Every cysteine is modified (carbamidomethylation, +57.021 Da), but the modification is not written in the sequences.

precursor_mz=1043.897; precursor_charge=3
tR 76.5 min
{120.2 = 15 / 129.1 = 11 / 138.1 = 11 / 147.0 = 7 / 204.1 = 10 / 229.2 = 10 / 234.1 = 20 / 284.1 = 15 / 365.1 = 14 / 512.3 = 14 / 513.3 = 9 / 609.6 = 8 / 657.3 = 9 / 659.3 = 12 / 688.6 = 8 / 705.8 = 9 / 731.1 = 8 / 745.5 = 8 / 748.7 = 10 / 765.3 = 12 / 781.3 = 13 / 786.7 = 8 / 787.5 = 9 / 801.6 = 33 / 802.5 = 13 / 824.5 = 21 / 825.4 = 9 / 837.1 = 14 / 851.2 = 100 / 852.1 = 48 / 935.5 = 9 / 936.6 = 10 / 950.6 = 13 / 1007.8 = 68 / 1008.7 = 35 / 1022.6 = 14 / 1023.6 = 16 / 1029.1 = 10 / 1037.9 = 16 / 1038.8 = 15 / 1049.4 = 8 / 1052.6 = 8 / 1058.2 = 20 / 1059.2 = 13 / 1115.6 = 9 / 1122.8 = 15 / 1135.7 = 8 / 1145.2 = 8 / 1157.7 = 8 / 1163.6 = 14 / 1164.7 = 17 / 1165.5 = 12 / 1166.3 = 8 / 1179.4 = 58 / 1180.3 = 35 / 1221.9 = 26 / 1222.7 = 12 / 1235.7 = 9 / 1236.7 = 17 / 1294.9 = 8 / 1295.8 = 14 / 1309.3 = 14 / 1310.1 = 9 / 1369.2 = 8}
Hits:
* TIVRFNRPFLMIIVPTDTQNIFFMSK via the M+1 peak, probability 0.85
* anything else, probability 0.15
Calculated mass: 3127.6715 Da
Intensity explained: 42%
Backbone bonds with an ion: 12 of 25
From protein: Alpha-1-antichymotrypsin (SERPINA3, P01011)
Location: 391-416
Explained peaks: 120.2 is imm. F, 129.1 is y1-H2O, 147.0 is y1, 234.1 is y2, 365.1 is y3, 512.3 is y4, 659.3 is y5, 688.6 is b11++, 748.7 is b19+++, 786.7 is b20+++, 801.6 is b13++, 851.2 is b14++, 1007.8 is b17++, 1037.9 is precursor-H2O+++, 1058.2 is b18++, 1115.6 is y9, 1179.4 is b20++, 1235.7 is b21++, 1309.3 is b22++

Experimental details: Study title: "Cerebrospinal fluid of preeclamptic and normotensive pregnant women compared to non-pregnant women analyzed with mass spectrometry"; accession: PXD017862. The sample was obtained from Homo sapiens. Digested with trypsin. For these measurements the instrument was Orbitrap Fusion Lumos and fragmentation was done by HCD. Fragment tolerance: 0.5 m/z.